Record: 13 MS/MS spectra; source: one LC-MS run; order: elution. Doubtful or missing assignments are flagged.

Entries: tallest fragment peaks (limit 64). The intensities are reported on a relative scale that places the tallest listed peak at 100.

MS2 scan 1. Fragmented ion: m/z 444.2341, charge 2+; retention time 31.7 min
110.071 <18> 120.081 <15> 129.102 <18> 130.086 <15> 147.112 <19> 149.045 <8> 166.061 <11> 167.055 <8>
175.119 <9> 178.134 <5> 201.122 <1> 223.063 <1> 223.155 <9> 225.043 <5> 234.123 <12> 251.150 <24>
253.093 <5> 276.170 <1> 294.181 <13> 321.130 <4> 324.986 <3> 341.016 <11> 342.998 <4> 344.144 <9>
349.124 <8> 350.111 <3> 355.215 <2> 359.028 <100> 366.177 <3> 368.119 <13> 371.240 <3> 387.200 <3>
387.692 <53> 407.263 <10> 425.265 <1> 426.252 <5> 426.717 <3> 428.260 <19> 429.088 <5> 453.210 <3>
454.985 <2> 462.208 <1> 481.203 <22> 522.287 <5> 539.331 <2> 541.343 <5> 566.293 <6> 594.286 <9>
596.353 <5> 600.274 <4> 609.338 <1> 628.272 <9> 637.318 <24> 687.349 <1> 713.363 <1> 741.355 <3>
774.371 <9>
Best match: LHN[Deamidated]DLFK, 99%
Modified residues: deamidation on N3 | Precursor error: -1.4 ppm | Neutral mass: 886.454 Da
Annotated peaks: 110.071: immonium H, 120.081: immonium F, 129.102: y1-H2O, 130.086: y1-NH3, 147.112: y1, 223.155: a2, 251.150: b2, 253.093: int HN[Deamidated], 276.170: y2-H2O, 294.181: y2, 344.144: int N[Deamidated]DL, 366.177: b3, 368.119: int HN[Deamidated]D, 387.692: y6^2+, 407.263: y3, 453.210: a4, 481.203: b4, 522.287: y4, 566.293: a5, 594.286: b5, 637.318: y5, 713.363: a6, 741.355: b6, 774.371: y6

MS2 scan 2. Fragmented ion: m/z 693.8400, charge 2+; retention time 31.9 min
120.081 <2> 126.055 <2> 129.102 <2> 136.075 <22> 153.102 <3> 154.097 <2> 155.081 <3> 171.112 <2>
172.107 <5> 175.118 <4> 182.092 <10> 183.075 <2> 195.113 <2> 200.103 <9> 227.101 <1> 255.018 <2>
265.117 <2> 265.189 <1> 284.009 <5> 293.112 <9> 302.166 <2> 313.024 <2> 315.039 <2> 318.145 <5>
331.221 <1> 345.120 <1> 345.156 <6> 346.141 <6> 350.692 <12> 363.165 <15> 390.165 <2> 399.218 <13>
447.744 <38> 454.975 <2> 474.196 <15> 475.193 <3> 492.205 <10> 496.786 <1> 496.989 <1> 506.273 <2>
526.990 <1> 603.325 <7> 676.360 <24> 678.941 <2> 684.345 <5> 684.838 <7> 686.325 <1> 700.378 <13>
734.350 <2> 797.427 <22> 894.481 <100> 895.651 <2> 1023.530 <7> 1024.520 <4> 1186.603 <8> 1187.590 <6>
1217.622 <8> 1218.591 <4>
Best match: QAYEPPPPPAYR selected as M+1, 90%
Modified residues: none | Neutral mass: 1385.665 Da (M+1 peak)
Annotated peaks: 136.075: immonium Y, 172.107: a2, 175.118: y1, 182.092: b2-H2O, 183.075: b2-NH3, 195.113: int PP, 200.103: b2, 227.101: int EP, 265.117: int YE-CO, 293.112: int YE, 345.156: b3-H2O, 346.141: b3-NH3, 350.692: y6^2+, 363.165: b3, 390.165: int YEP, 399.218: y7^2+, 447.744: y8^2+, 474.196: b4-H2O, 492.205: b4, 506.273: y4, 603.325: y5, 684.345: parent-H2O^2+, 684.838: parent-NH3^2+, 700.378: y6, 797.427: y7, 894.481: y8, 1023.530: y9, 1186.603: y10

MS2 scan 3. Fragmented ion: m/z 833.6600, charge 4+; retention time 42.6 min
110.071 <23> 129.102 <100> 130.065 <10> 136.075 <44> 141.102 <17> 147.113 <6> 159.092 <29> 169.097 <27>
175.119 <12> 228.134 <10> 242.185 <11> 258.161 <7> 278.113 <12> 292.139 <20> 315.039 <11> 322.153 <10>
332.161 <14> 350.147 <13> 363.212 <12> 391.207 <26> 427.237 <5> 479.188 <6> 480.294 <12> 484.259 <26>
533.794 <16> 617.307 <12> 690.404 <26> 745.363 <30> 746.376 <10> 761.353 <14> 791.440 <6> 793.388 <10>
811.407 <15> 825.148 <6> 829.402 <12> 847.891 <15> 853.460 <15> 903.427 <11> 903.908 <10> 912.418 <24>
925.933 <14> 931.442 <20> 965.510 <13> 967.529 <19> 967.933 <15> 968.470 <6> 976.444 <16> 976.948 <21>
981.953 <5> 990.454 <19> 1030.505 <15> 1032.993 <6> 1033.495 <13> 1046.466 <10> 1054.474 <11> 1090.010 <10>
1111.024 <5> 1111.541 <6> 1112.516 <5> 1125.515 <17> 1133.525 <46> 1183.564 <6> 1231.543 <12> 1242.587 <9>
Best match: RHPVTVYNVSNLQESLEAEEMDEETKRK, 90%
Modified residues: none | Precursor error: -1.2 ppm | Neutral mass: 3330.611 Da
Annotated peaks: 110.071: immonium H, 129.102: y1-H2O, 136.075: immonium Y, 147.113: y1, 427.237: b7^2+, 484.259: b8^2+, 533.794: b9^2+, 690.404: b6, 829.402: parent-NH3^4+, 847.891: y14^2+, 853.460: b7, 903.908: y15-NH3^2+, 912.418: y15^2+, 967.933: y16-NH3^2+, 976.444: y16^2+, 976.948: y16^2+ isotope, 1032.993: y17^2+, 1033.495: y17^2+ isotope, 1090.010: y18^2+, 1133.525: y19^2+

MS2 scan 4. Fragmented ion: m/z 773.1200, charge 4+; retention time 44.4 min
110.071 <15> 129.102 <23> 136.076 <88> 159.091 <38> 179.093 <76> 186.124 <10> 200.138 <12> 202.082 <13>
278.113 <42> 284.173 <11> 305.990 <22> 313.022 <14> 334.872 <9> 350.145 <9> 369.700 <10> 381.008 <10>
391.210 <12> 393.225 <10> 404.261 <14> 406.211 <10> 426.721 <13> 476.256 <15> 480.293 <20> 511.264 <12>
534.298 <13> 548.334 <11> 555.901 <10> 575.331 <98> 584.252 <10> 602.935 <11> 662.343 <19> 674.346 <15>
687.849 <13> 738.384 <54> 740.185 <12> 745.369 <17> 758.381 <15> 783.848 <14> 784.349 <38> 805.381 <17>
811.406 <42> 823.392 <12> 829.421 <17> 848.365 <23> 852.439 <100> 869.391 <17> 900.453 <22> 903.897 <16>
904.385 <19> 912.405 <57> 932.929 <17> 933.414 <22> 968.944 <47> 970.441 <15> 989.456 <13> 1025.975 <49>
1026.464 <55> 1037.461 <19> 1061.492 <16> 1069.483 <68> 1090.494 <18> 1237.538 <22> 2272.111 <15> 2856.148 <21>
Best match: [Acetyl]-HPVTVYNVSNLQESLEAEEMDEETKR, 90%
Modified residues: acetylation on the N-terminus | Precursor error: +6.9 ppm | Neutral mass: 3088.451 Da
Annotated peaks: 110.071: immonium H, 136.076: immonium Y, 404.261: y3, 511.264: b9-H2O^2+, 662.343: y5, 674.346: int PVTVYN, 783.848: y13^2+, 784.349: y20^3+, 848.365: y14^2+, 903.897: y15-NH3^2+, 912.405: y15^2+, 968.944: y16^2+, 1025.975: y17^2+, 1037.461: y8, 1069.483: y18^2+, 1237.538: y10

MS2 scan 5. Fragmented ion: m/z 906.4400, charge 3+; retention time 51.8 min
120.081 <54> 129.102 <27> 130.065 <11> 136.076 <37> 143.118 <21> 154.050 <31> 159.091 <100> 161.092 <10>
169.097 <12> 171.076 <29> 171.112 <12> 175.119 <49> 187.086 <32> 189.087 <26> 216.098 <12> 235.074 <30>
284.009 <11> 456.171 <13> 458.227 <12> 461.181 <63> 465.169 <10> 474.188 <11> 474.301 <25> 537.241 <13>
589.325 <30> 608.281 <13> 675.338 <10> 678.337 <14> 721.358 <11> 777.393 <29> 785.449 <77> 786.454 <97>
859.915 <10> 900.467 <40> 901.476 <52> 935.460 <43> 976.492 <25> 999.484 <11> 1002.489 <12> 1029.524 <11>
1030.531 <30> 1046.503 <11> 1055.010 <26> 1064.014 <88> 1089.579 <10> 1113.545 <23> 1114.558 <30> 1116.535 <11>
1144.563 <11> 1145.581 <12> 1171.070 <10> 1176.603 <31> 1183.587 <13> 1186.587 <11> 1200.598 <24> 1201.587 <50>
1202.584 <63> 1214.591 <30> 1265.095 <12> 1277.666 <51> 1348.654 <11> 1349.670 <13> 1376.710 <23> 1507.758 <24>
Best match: TSTSNVEQYQAMVTSLEESLNKEK selected as M+1, 80% / TSTSN[Deamidated]VEQYQAMVTSLEESLNKEK, 10%
Deamidation and a 13C precursor both add about 1 Da.
Neutral mass: 2716.298 Da (M+1 peak)
Annotated peaks, taking the likeliest candidate: 129.102: y1-H2O, 130.065: y2-NH3^2+, 136.076: immonium Y, 161.092: a2, 171.076: b2-H2O, 189.087: b2, 474.188: b5-NH3, 935.460: y16^2+, 976.492: y8, 999.484: y17^2+, 1055.010: y18-H2O^2+, 1064.014: y18^2+, 1089.579: y9, 1113.545: y19^2+, 1176.603: y10, 1277.666: y11, 1376.710: y12, 1507.758: y13

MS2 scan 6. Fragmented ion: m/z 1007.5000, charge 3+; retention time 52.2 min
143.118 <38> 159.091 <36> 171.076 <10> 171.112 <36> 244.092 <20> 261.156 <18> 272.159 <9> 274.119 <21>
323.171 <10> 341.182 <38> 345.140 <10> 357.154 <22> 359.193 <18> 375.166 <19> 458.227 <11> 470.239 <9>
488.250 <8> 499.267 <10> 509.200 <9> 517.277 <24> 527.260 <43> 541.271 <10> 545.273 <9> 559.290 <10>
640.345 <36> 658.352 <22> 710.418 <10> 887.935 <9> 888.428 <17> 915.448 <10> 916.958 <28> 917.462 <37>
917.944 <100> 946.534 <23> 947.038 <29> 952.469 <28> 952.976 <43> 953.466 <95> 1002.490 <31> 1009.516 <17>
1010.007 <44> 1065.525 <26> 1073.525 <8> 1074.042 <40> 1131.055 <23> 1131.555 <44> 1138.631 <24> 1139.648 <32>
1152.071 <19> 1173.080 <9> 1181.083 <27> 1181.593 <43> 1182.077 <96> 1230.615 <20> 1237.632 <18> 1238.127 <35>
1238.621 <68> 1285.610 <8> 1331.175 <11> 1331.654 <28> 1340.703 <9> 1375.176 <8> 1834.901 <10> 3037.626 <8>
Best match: AVTSWLTDQIAPAYWRPNSQILSC[Carbamidomethyl]N[Deamidated]K, 30% / AVTSWLTDQIAPAYWRPN[Deamidated]SQILSC[Carbamidomethyl]NK, 30% / AVTSWLTDQIAPAYWRPNSQ[Deamidated]ILSC[Carbamidomethyl]NK, 30%
Positional isomers that this scan does not fully resolve.
Neutral mass: 3019.478 Da
Annotated peaks, taking the likeliest candidate: 143.118: a2, 159.091: immonium W, 171.112: b2, 244.092: int DQ, 272.159: b3, 274.119: int SW, 341.182: b4-H2O, 345.140: int TDQ, 357.154: int TSW-H2O, 359.193: b4, 375.166: int TSW, 458.227: int LTDQ, 488.250: int TSWL, 509.200: y4, 517.277: a5, 527.260: b5-H2O, 545.273: b5, 640.345: b6-H2O, 658.352: b6, 917.944: y15^2+, 953.466: y16^2+, 1002.490: b9, 1010.007: y17^2+, 1065.525: y18-NH3^2+, 1074.042: y18^2+, 1131.555: y19^2+, 1173.080: y20-H2O^2+, 1182.077: y20^2+, 1238.621: y21^2+, 1331.654: y22^2+, 1375.176: y23^2+, 1834.901: y15

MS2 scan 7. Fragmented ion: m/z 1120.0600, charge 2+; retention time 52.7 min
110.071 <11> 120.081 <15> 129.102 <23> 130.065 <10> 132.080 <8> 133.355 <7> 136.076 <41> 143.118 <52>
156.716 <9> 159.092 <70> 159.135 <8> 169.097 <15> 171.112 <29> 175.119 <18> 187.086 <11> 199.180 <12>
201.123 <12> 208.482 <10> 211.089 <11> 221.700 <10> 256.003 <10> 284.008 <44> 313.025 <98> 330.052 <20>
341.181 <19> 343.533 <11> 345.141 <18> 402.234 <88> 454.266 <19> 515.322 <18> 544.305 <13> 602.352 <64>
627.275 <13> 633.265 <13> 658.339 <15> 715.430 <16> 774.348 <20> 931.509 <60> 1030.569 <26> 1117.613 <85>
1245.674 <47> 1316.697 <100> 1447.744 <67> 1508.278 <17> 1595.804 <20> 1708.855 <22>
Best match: LLDGMNFMAQSVSELSLGPTK selected as M+1, 90%
Modified residues: none | Neutral mass: 2238.105 Da (M+1 peak)
Annotated peaks: 120.081: immonium F, 129.102: y1-H2O, 143.118: int LG-CO, 171.112: int LG, 199.180: a2, 201.123: int LS, 402.234: y4, 515.322: y5, 602.352: y6, 627.275: b6-NH3, 715.430: y7, 774.348: b7-NH3, 931.509: y9, 1030.569: y10, 1117.613: y11, 1245.674: y12, 1316.697: y13, 1447.744: y14, 1708.855: y16

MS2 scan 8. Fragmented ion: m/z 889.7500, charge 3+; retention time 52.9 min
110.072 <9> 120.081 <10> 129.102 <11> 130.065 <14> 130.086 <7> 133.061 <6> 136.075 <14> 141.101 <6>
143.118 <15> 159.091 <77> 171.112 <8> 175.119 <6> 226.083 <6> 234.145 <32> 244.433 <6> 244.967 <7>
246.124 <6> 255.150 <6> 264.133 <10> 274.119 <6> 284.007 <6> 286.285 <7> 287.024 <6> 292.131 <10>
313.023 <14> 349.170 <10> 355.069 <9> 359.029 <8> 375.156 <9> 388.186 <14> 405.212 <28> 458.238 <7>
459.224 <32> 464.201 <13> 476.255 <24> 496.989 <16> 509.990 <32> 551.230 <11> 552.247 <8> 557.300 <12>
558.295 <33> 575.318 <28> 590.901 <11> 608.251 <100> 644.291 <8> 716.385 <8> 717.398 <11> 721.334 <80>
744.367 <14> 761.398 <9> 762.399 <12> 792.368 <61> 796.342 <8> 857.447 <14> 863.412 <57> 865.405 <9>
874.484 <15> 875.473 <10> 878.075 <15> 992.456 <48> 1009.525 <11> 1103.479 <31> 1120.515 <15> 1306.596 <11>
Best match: QYLAVWIEDQNWQEAALGSDDSK selected as M+1, 90%
Modified residues: none | Neutral mass: 2666.228 Da (M+1 peak)
Annotated peaks: 129.102: y1-H2O, 130.086: y1-NH3, 136.075: immonium Y, 143.118: int AV-CO, 159.091: immonium W, 171.112: int AV, 234.145: y2, 264.133: a2, 274.119: b2-H2O, 292.131: b2, 349.170: y3, 388.186: b3-NH3, 405.212: b3, 458.238: b4-H2O, 459.224: b4-NH3, 464.201: y4, 476.255: b4, 551.230: y5, 552.247: y11-NH3^2+, 557.300: b5-H2O, 558.295: b5-NH3, 575.318: b5, 608.251: y6, 721.334: y7, 744.367: b6-NH3, 761.398: b6, 762.399: b6 isotope, 792.368: y8, 857.447: b7-NH3, 863.412: y9, 874.484: b7, 992.456: y10, 1103.479: y11-NH3, 1120.515: y11, 1306.596: y12

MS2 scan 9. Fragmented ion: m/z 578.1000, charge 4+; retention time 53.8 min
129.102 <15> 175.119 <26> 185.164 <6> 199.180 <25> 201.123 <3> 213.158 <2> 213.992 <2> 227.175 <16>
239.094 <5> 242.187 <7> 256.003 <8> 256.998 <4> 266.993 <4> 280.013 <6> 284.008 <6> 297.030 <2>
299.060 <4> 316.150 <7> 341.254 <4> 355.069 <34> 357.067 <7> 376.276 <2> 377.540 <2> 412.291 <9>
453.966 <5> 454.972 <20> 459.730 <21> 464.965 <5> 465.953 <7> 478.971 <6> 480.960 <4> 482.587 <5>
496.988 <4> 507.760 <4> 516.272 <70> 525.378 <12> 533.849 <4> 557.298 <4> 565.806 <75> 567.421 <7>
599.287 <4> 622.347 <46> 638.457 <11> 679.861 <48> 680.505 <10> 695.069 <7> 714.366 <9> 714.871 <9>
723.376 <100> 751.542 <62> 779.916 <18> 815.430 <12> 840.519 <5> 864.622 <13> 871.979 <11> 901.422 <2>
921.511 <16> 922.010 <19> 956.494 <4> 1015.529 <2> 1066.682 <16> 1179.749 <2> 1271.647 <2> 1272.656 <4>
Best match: LLLKVLAISDLVIYRTHADR, 99%
Modified residues: none | Precursor error: +3.4 ppm | Neutral mass: 2308.371 Da
Annotated peaks: 175.119: y1, 185.164: int VL-CO, 199.180: a2, 201.123: int IS, 213.158: int VL, 227.175: b2, 242.187: int LK, 316.150: int ISD, 341.254: int LKV, 376.276: b7^2+, 377.540: y9^3+, 412.291: int KVLA, 459.730: y7^2+, 482.587: y12^3+, 507.760: y8-NH3^2+, 516.272: y8^2+, 533.849: b10^2+, 557.298: y9-NH3^2+, 565.806: y9^2+, 567.421: b5, 599.287: y5, 622.347: y10^2+, 679.861: y11^2+, 680.505: b6, 695.069: y18^3+, 714.366: y12-H2O^2+, 714.871: y12-H2O^2+ isotope, 723.376: y12^2+, 751.542: b7, 779.916: y13^2+, 815.430: y14^2+, 864.622: b8, 871.979: y15^2+, 901.422: y7-NH3, 921.511: y16^2+, 922.010: y16^2+ isotope, 1066.682: b10

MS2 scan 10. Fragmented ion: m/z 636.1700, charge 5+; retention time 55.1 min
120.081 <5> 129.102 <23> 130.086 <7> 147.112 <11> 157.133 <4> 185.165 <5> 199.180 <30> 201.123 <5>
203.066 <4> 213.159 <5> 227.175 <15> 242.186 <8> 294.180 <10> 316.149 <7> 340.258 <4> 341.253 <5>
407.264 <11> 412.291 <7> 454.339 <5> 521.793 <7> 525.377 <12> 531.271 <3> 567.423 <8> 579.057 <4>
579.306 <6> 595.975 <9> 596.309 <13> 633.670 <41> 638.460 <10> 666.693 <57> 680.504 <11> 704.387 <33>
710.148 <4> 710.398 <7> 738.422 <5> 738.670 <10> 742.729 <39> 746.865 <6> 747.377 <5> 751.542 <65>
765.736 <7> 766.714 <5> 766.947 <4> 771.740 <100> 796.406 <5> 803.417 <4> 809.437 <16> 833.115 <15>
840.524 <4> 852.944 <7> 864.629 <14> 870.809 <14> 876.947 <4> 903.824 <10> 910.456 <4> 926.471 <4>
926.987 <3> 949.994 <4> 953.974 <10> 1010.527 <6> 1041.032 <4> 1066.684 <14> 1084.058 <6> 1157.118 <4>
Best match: LLLKVLAISDLVIYRTHADRLHNDLFK, 99%
Modified residues: none | Precursor error: -3.1 ppm | Neutral mass: 3175.814 Da
Annotated peaks: 120.081: immonium F, 129.102: y1-H2O, 130.086: y1-NH3, 147.112: y1, 185.165: int VL-CO, 199.180: a2, 201.123: int IS, 203.066: int SD, 213.159: int VL, 227.175: b2, 242.186: int LK, 294.180: y2, 316.149: int ISD, 340.258: b3, 341.253: int LKV, 407.264: y3, 412.291: int KVLA, 454.339: int LLKV, 521.793: y8^2+, 567.423: b5, 579.306: y9^2+, 595.975: y14^3+, 596.309: y14^3+ isotope, 633.670: y15^3+, 666.693: y16^3+, 680.504: b6, 704.387: y17^3+, 742.729: y18^3+, 751.542: b7, 771.740: y19^3+, 803.417: y13-NH3^2+, 809.437: y20^3+, 833.115: y21^3+, 864.629: b8, 870.809: y22^3+, 903.824: y23^3+, 949.994: y15^2+, 1066.684: b10

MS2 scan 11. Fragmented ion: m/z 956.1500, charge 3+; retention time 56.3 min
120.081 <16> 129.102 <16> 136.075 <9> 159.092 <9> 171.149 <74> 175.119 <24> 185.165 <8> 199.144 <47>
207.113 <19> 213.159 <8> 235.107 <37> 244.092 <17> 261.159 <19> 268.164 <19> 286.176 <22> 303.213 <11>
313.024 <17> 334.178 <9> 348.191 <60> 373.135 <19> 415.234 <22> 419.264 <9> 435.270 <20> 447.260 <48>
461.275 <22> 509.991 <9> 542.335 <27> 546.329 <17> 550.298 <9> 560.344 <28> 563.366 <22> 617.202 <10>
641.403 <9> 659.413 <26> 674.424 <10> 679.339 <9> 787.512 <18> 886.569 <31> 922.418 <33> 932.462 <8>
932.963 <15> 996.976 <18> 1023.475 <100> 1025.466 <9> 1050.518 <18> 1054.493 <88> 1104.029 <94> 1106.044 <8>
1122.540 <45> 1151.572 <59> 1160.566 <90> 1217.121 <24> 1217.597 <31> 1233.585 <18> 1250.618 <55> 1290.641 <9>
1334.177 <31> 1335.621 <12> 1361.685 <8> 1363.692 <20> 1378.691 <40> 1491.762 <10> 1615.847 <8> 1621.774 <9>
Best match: VVSFLLVDENEEIQVTNEEDFIRK selected as M+1, 90%
Modified residues: none | Neutral mass: 2865.428 Da (M+1 peak)
Annotated peaks: 120.081: immonium F, 129.102: y1-H2O, 171.149: a2, 185.165: int LV-CO, 199.144: b2, 207.113: int SF-CO, 213.159: int LV, 235.107: int SF, 244.092: int EN, 261.159: int FL, 268.164: b3-H2O, 286.176: b3, 303.213: y2, 334.178: int VSF, 348.191: int SFL, 373.135: int ENE, 415.234: b4-H2O, 447.260: int VSFL, 461.275: int SFLL, 546.329: b5, 563.366: y4, 641.403: b6-H2O, 659.413: b6, 932.462: y15^2+, 932.963: y15^2+ isotope, 996.976: y16^2+, 1050.518: y8, 1054.493: y17^2+, 1104.029: y18^2+, 1151.572: y9, 1160.566: y19^2+, 1217.121: y20^2+, 1250.618: y10, 1290.641: y21^2+, 1334.177: y22^2+, 1361.685: y11-NH3, 1378.691: y11, 1491.762: y12, 1615.847: b14

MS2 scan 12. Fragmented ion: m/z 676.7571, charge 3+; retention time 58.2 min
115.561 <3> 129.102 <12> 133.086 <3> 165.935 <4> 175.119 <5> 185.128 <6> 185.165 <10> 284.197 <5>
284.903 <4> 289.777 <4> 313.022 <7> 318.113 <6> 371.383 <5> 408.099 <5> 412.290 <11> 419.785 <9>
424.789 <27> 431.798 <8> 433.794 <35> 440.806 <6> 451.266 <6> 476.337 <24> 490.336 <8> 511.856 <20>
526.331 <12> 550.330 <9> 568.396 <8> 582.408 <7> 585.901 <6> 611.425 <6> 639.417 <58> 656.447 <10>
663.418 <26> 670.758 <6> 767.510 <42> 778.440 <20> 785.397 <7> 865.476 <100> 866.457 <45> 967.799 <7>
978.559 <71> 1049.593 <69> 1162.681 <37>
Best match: [Acetyl]-TRLLLKVLAISDLVIYR, 99%
Modified residues: acetylation on the N-terminus | Precursor error: -0.6 ppm | Neutral mass: 2027.249 Da
Annotated peaks: 175.119: y1, 185.128: int LA, 284.197: int VLA, 412.290: int KVLA, 424.789: b7-H2O^2+, 433.794: b7^2+, 451.266: y3, 490.336: b8^2+, 526.331: b4, 550.330: y4, 611.425: a5, 639.417: b5, 663.418: y5, 670.758: parent-H2O^3+, 767.510: b6, 778.440: y6, 865.476: y7, 978.559: y8, 1049.593: y9, 1162.681: y10

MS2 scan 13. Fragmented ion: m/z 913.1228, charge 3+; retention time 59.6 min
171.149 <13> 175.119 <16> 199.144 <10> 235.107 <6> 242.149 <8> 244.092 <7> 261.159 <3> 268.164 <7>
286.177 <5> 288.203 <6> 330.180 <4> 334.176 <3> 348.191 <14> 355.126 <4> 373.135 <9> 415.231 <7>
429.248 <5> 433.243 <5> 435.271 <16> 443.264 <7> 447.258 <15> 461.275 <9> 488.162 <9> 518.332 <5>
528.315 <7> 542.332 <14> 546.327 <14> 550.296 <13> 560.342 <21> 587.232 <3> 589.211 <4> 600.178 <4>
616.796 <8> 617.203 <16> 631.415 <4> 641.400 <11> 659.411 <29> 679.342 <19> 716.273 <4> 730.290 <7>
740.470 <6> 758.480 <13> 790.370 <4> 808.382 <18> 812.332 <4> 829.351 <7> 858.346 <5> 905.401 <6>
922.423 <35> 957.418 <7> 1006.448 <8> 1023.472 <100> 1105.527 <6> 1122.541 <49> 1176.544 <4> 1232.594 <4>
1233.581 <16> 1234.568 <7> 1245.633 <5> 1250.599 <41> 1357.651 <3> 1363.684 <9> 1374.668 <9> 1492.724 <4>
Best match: VVSFLLVDENEEIQVTNEEDFIR, 99%
Modified residues: none | Precursor error: -1.0 ppm | Neutral mass: 2736.347 Da
Annotated peaks: 171.149: a2, 175.119: y1, 199.144: b2, 235.107: int SF, 242.149: int IQ, 244.092: int EN, 261.159: int FL, 268.164: b3-H2O, 286.177: b3, 288.203: y2, 330.180: int SFL-H2O, 334.176: int VSF, 348.191: int SFL, 355.126: int ENE-H2O, 373.135: int ENE, 415.231: b4-H2O, 433.243: b4, 435.271: y3, 447.258: int VSFL, 461.275: int SFLL, 488.162: int DENE, 518.332: a5, 528.315: b5-H2O, 546.327: b5, 550.296: y4, 616.796: y10-H2O^2+, 631.415: a6, 641.400: b6-H2O, 659.411: b6, 679.342: y5, 740.470: b7-H2O, 758.480: b7, 790.370: y6-H2O, 808.382: y6, 905.401: y7-NH3, 922.423: y7, 1006.448: y8-NH3, 1023.472: y8, 1122.541: y9, 1232.594: y10-H2O, 1233.581: y10-NH3, 1245.633: b11, 1250.599: y10, 1357.651: b12-NH3, 1363.684: y11, 1374.668: b12, 1492.724: y12

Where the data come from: Sample: Homo sapiens. The sample was digested using trypsin. Method used for fragmentation: HCD.